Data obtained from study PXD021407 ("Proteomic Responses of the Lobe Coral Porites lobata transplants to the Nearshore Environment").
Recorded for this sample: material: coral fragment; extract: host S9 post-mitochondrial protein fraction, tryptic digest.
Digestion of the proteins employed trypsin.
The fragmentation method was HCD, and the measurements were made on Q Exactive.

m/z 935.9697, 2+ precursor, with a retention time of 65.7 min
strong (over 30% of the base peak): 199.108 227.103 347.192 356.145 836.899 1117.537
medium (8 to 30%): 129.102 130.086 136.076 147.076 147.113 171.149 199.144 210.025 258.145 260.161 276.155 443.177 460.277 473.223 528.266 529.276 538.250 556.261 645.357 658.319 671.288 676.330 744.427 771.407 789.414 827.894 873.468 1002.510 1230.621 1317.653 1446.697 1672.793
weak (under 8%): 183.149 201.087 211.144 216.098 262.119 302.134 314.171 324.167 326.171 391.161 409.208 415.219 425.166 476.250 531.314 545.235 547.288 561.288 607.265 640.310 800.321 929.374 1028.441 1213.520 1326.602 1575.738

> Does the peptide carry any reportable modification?
No reportable modification.

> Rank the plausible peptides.
1. VVPEESLDEEVNAIAEK [confident, 99%]

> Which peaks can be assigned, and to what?
y1	147.113
y2	276.155
y3	347.192
y4	460.277
y5	531.314
y6	645.357
y7	744.427
y8	873.468
y9	1002.510
y10	1117.537
y11	1230.621
y12	1317.653
y13	1446.697
y14	1575.738
y15	1672.793
y15++	836.899
b2	199.144
y1-H2O	129.102
y1-NH3	130.086
y2-H2O	258.145
y15-H2O++	827.894
a2	171.149
internal PE-CO	199.108
internal AE	201.087
internal PE	227.103
internal IAE	314.171
internal VPE	326.171
internal PEE	356.145
internal PEES	443.177
internal PEESL	556.261
internal PEESLD	671.288

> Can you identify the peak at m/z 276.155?
The peak at m/z 276.155 is the ion y2, which here means the last 2 residues (EK), charge 1+.

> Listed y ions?
y1, y2, y3, y4, y5, y6, y7, y8, y9, y10, y11, y12, y13, y14 and y15.